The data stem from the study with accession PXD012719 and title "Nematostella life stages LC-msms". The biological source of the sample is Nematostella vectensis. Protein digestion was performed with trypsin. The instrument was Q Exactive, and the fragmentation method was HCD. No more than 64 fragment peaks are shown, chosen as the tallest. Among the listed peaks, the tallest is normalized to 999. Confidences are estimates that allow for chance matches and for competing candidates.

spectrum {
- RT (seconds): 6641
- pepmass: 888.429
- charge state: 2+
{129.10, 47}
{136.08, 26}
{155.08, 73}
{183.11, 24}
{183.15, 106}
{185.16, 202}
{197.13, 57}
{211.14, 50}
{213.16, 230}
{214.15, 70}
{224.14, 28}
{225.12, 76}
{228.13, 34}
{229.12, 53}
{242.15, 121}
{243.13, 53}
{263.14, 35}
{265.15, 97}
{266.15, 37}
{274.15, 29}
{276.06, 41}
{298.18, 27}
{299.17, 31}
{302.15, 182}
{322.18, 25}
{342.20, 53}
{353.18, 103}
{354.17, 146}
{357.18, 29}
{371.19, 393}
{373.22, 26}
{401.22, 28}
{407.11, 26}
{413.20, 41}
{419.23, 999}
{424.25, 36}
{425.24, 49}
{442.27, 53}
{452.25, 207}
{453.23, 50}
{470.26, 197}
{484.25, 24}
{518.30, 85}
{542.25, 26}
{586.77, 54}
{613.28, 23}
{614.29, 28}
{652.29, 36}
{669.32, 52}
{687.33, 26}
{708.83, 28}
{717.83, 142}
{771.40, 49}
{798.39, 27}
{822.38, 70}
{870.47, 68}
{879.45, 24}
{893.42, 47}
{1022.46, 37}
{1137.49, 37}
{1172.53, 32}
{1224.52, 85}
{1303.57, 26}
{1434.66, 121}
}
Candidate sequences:
#1 VLEPLSDEAGKVC(cam)DML, 0.99
Mods: carbamidomethylation on C13 | Intensity explained: 23% | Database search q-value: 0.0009 | From protein: RNA-binding protein RO60 (NEMVEDRAFT_v1g199545, A7RN19) | Location: 291-306
Interpreted peaks:
- 213.16: b2+
- 185.16: a2+
- 717.83: y13++
- 1434.66: y13+
- 1224.52: y11+
- 822.38: y7+
- 342.20: b3+
- 893.42: y8+
- 413.20: PLSD internal
- 1137.49: y10+
- 1022.46: y9+
- 263.14: y2+
- 708.83: y13-H2O++
- 298.18: PLS internal
- 407.11: C(cam)DM internal
- 542.25: PLSDE internal
- 613.28: PLSDEA internal